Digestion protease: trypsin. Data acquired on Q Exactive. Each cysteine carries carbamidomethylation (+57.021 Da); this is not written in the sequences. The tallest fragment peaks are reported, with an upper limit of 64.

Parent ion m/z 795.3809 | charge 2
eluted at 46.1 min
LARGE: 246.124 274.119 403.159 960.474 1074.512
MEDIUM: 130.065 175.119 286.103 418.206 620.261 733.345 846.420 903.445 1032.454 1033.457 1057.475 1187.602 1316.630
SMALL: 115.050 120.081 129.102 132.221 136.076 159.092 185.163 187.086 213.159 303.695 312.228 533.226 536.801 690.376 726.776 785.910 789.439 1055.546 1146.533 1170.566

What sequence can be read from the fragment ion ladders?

A neutral mass of 1588.747 Da follows from the precursor at m/z 795.3809 with charge 2+.

Take water plus a proton (19.018) as the start and read the y series from the C-terminus:
y1 175.119: +156.101 = R
y3 418.206: +243.087 = a gap (could be D + Q, or E + N, or G + W, in either order)
y4 533.226: +115.020 = D
y5 620.261: +87.035 = S
y6 733.345: +113.084 = L/I
y7 846.420: +113.075 = L/I
y8 903.445: +57.025 = G
y9 960.474: +57.029 = G
y10 1074.512: +114.038 = N
y11 1187.602: +113.090 = L/I
y12 1316.630: +129.028 = E
MH+ minus the last y ion: 273.12 = a gap (could be C(+57.02) + L/I, or S + W, in either order)

b ions, from the N-terminus, starting at a proton (1.007):
b2 274.119: +273.112 = a gap (could be C(+57.02) + L/I, or S + W, in either order)
b3 403.159: +129.040 = E

Combined: <gap 273.112>ELNGGLLSD<gap 243.087>R. These steps give only the mass of each gap. Leu and Ile weigh the same, so both are written L.

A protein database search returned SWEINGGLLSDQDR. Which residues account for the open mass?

273.112 = SW (calculated 273.111)
243.087 = QD (calculated 243.086)
Calculated mass 1588.748 Da; observed 1588.747 Da.

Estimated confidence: very high
Fragment matches:
- y10, 1074.512
- b2, 274.119
- a2, 246.124
- b3, 403.159
- y9, 960.474
- y11, 1187.602
- y6, 733.345
- y5, 620.261
- y12, 1316.630
- y3, 418.206
- y8, 903.445
- y1, 175.119
- y10-17, 1057.475
- y7, 846.420
- y11-17, 1170.566
- y4, 533.226
- imm. W, 159.092
- internal GG, 115.050